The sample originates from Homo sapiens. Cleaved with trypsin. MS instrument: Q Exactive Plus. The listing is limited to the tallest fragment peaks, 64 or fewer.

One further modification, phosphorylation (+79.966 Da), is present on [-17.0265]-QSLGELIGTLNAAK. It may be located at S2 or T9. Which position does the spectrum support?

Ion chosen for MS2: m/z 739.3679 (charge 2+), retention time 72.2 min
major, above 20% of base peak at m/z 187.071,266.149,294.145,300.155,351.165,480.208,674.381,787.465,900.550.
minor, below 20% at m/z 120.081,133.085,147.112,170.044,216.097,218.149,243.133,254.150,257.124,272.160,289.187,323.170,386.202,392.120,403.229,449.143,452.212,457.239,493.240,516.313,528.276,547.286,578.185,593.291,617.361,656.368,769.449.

Putting the modification on S2 matches y7+ at 674.381, y8+ at 787.465 and y9+ at 900.550; putting it on T9 does not. [-17.0265]-QS[+79.9663]LGELIGTLNAAK, modified at S2.

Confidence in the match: 0.99
Annotated peaks: y7+ (674.381), b5-H3PO4+ (480.208), int GE (187.071), y8+ (787.465), b3-H3PO4+ (294.145), y9+ (900.550), b4-H3PO4+ (351.165), int LGE (300.155), b6-H3PO4+ (593.291), b5+ (578.185), y4+ (403.229), y5+ (516.313), y7-H2O+ (656.368), b4+ (449.143), y3+ (289.187), y6+ (617.361), y8-H2O+ (769.449), y2+ (218.149), y1+ (147.112), y4-NH3+ (386.202), int EL (243.133), b3+ (392.120), int NAA (257.124), y3-NH3+ (272.160)